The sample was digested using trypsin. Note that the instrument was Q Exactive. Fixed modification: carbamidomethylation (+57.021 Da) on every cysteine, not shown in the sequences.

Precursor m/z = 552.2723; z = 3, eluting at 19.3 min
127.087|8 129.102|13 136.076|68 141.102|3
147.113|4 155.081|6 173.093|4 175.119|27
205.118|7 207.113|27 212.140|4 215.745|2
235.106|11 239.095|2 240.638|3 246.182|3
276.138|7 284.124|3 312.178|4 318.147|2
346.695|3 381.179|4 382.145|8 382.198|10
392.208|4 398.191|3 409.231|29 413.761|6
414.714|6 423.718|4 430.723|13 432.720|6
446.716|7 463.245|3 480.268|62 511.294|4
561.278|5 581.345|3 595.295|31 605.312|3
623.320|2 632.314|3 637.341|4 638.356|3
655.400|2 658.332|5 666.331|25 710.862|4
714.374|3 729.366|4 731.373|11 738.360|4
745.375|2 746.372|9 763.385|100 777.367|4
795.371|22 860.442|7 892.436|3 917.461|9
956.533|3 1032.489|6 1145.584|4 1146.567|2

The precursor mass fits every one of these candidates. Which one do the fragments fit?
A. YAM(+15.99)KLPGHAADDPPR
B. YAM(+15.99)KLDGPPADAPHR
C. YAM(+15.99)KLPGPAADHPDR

Candidate B: YAM(+15.99)KLDGPPADAPHR.

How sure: 99%
Assignments:
m/z 127.087: int(GP-CO)
m/z 136.076: imm(Y)
m/z 155.081: int(GP)
m/z 175.119: y1
m/z 205.118: y3 2+
m/z 207.113: a2
m/z 235.106: b2
m/z 240.638: y4 2+
m/z 276.138: int(M(+15.99)K)
m/z 284.124: int(PAD)
m/z 312.178: y2
m/z 318.147: b3-CH4SO
m/z 381.179: int(PPAD)
m/z 382.145: b3
m/z 382.198: y7 2+
m/z 392.208: y3-NH3
m/z 398.191: b7 2+
m/z 409.231: y3
m/z 430.723: y8 2+
m/z 446.716: b8 2+
m/z 463.245: y4-NH3
m/z 480.268: y4
m/z 595.295: y5
m/z 605.312: b5-H2O
m/z 623.320: b5
m/z 637.341: y12 2+
m/z 666.331: y6
m/z 710.862: y13 2+
m/z 714.374: y14-CH4SO 2+
m/z 731.373: b7-CH4SO
m/z 738.360: b6
m/z 745.375: y7-H2O
m/z 746.372: y14 2+
m/z 763.385: y7
m/z 777.367: b7-H2O
m/z 795.371: b7
m/z 860.442: y8
m/z 892.436: b8
m/z 917.461: y9
m/z 1032.489: y10
m/z 1145.584: y11